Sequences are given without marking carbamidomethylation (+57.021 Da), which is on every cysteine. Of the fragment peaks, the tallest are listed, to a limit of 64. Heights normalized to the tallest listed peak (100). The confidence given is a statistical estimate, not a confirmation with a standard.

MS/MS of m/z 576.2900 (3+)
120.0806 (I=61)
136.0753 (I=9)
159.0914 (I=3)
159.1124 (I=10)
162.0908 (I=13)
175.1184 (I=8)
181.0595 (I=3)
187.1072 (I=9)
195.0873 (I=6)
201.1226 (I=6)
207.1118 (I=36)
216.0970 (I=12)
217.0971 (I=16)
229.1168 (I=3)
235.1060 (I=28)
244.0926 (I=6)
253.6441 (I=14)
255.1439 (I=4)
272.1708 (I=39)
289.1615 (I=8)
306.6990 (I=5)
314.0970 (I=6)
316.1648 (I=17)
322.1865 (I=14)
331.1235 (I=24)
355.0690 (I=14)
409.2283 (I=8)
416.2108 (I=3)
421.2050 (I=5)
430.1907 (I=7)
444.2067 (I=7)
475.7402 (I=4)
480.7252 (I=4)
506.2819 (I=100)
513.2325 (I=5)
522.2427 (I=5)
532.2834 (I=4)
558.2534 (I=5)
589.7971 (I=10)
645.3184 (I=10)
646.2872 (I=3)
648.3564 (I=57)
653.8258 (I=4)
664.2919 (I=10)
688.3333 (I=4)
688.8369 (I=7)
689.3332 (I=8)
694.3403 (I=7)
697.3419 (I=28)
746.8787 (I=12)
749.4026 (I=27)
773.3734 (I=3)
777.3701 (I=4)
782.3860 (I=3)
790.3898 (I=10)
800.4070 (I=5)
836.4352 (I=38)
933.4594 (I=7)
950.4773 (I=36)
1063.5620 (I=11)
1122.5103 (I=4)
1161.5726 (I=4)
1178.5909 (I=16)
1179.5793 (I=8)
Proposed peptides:
  FSVSQDLNSTAAPHPR: 90%
Theoretical neutral mass: 1725.8434 Da
Mass error: +2.7 ppm
Explained peaks: 120.0806 immonium F, 159.1124 SV-CO internal, 175.1184 y1, 187.1072 SV internal, 201.1226 DL-CO internal, 207.1118 a2, 216.0970 SQ internal, 217.0971 b2-H2O, 229.1168 DL internal, 235.1060 b2, 244.0926 QD internal, 253.6441 y4++, 255.1439 y2-NH3, 272.1708 y2, 289.1615 y5++, 316.1648 b3-H2O, 331.1235 SQD internal, 409.2283 y3, 416.2108 LNST internal, 421.2050 b4, 430.1907 VSQD internal, 444.2067 SQDL internal, 475.7402 y9++, 506.2819 y4, 532.2834 y10++, 589.7971 y11++, 645.3184 y12-NH3++, 646.2872 b6-H2O, 648.3564 y6, 653.8258 y12++, 664.2919 b6, 688.3333 y13-H2O++, 688.8369 y13-H2O++ M+1, 689.3332 y13-H2O++ M+2, 697.3419 y13++, 746.8787 y14++, 749.4026 y7, 777.3701 b7, 790.3898 y15++, 836.4352 y8, 950.4773 y9, 1063.5620 y10, 1178.5909 y11

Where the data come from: The origin of the sample is Homo sapiens. Peptides were fragmented with HCD.